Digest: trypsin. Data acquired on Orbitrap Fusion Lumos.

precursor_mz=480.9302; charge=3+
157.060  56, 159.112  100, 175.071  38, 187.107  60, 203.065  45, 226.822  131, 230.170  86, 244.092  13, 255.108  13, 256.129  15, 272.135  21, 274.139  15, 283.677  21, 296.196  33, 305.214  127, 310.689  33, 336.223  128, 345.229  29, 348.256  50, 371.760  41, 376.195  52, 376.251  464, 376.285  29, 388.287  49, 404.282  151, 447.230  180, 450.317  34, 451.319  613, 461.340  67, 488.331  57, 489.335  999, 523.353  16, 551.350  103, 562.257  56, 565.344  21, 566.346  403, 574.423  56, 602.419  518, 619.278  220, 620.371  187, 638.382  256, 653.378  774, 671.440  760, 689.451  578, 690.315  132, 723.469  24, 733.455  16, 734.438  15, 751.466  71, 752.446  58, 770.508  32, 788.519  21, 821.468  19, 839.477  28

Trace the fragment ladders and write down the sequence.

The neutral mass is 1439.769 Da for the 3+ precursor at m/z 480.9302.

y series, read from the C-terminus, starting from water plus a proton (19.018):
y? 376.195: +357.177 = an unresolved gap
y? 447.230: +71.035 = A
y? 562.257: +115.027 = D
y? 619.278: +57.021 = G
y? 690.315: +71.037 = A
From the last y ion to the intact peptide (MH+): 750.46 = an unresolved gap

b ladder (N-terminus first), start = proton (1.007):
b1 404.282: +403.275 = V with the terminal +304.21
b2 551.350: +147.068 = F
b3 638.382: +87.032 = S
b4 751.466: +113.084 = L/I

So far the sequence reads (+304.21)-VFSLAGDA<gap 357.177>, with masses in place of the unread parts. Mass does not tell L from I, so L stands for either.

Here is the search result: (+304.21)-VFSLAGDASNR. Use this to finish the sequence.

Gap 357.177 -> SNR (357.176)
The whole peptide comes to 1439.769 Da, against 1439.769 measured.

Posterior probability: 0.99
Fragment matches:
272.14 y(2)-17
305.21 intact tag
376.20 y(3)
376.29 a(1)
404.28 b(1)
447.23 y(4)
523.35 a(2)
551.35 b(2)
562.26 y(5)
619.28 y(6)
620.37 b(3)-18
638.38 b(3)
690.32 y(7)
723.47 a(4)
733.46 b(4)-18
751.47 b(4)